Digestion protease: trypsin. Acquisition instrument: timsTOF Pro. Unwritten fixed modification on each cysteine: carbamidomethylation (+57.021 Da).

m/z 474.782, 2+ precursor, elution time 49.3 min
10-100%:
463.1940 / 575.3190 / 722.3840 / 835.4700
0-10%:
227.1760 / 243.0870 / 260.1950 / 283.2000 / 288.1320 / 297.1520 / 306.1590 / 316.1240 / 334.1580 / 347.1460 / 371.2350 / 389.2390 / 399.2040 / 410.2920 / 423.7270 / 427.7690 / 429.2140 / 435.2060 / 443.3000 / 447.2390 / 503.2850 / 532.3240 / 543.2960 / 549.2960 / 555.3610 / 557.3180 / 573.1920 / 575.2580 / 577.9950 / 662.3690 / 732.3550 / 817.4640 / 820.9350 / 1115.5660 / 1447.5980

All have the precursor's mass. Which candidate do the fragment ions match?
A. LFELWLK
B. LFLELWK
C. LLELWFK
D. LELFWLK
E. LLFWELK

E fits best. Count of matched b and y ions: 3 for A, 3 for B, 3 for C, 3 for D and 6 for E.

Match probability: 99%
Fragment assignments: 227.18 b2, 260.20 y2, 371.24 y3-H2O, 389.24 y3, 429.21 internal WEL, 447.24 internal LFW, 463.19 internal FWE, 575.32 y4, 722.38 y5, 817.46 y6-H2O, 835.47 y6